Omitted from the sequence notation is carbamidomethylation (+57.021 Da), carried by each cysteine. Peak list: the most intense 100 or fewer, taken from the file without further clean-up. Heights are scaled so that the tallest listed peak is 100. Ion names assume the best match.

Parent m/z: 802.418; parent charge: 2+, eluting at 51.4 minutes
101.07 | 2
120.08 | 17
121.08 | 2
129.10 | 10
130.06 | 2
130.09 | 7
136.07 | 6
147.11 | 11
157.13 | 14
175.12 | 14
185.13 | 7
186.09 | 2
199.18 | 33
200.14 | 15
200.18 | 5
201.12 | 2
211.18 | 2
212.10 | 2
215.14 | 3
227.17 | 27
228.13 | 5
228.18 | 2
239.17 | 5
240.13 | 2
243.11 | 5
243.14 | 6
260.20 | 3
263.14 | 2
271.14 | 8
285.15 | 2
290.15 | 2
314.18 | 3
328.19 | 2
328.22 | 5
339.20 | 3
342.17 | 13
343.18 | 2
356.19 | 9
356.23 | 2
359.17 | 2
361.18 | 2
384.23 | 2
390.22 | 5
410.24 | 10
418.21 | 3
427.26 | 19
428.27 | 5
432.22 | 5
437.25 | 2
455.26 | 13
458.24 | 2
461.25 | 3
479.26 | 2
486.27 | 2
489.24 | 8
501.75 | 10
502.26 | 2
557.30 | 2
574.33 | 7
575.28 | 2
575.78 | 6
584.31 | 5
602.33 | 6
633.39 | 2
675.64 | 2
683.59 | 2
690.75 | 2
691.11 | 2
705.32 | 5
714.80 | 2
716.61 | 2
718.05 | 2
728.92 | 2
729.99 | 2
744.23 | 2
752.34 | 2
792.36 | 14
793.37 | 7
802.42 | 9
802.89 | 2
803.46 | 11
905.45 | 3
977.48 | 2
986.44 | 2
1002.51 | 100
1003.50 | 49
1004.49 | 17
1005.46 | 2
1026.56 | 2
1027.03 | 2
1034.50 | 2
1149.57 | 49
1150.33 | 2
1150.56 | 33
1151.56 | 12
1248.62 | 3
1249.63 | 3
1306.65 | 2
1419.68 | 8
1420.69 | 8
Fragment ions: 175.12 y1 +R, 290.15 y2 +D, 361.18 y3 +A, 432.22 y4 +A, 705.32 y6 +CI, 792.36 y7 +S, 905.45 y8 +I, 1002.51 y9 +P, 501.75 y9^2, 1149.57 y10 +F, 575.28 y10^2, 1248.62 y11 +V, 1419.68 y14 +GGG, 185.13 b2 +AL, 356.19 b5 +GGG, 455.26 b6 +V, 602.33 b7 +F, 437.25 b6-H2O, 584.31 b7-H2O, 157.13 a2, 427.26 a6, 574.33 a7, 201.12 int. IS, 228.13 int. LGG, 285.15 int. LGGG, 120.08 imm. F, 121.08 imm. F isotope, 428.27 a6 isotope, 502.26 y9^2 isotope, 1150.56 y10 isotope, 1151.56 y10 2nd isotope, 1249.63 y11 isotope, 1420.69 y14 isotope
Leading candidate: ALGGGVFPISCIAADR
How sure: very strong
Backbone bonds with an ion: 11 of 15; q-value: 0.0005; Species: Bacillus subtilis

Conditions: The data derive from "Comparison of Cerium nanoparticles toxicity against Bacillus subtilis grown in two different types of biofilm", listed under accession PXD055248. Organism(s): Bacillus subtilis. Sample conditions: strain: NCIB3610. The digestion used trypsin. The instrument was Q Exactive.